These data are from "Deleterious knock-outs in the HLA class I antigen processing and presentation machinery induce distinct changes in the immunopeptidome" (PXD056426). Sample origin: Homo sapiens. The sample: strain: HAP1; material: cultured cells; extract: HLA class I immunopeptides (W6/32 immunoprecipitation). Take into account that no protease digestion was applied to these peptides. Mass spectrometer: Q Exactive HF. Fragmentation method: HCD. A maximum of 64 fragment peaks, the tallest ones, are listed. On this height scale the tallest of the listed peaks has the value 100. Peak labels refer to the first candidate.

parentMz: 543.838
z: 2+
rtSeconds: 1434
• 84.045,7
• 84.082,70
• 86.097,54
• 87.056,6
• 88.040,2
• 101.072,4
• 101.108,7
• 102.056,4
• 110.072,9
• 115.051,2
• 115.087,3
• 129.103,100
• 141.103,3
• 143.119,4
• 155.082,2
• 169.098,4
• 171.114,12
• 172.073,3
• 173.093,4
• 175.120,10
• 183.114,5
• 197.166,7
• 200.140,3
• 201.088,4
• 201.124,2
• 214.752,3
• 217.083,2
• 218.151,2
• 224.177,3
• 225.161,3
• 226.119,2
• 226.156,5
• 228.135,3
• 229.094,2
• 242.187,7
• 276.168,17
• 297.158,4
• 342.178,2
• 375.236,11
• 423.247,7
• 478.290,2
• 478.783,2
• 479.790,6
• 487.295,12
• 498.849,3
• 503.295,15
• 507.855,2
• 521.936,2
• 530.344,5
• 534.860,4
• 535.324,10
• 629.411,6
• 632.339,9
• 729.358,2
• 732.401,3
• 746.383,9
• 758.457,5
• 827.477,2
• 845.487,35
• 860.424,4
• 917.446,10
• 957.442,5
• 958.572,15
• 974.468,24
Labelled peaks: y4 at 530.344; y5 at 629.411; y6 at 758.457; y7 at 845.487; y7^2 at 423.247; y8 at 958.572; y8^2 at 479.790; b2 at 242.187; b8^2 at 478.290; y7-H2O at 827.477; b2-H2O at 224.177; b2-NH3 at 225.161; a1 at 101.108; precursor-NH3^2 at 535.324; imm(E-H2O) at 84.045; imm(K-NH3) at 84.082; imm(L/I) at 86.097; imm(N) at 87.056; imm(E) at 102.056
Peptide matches:
#1 KLSEVNKRL: almost certain, 99%
Modified residues: none | Molecular formula: C47H87N15O14 | Calculated monoisotopic mass: 1085.6557 Da | Share of listed intensity explained: 43% | Bond coverage: 6 of 8 | Protein: NFATC2-interacting protein (NFATC2IP, Q8NCF5) | Residues: 218-226 | Observed mass: 1085.661 Da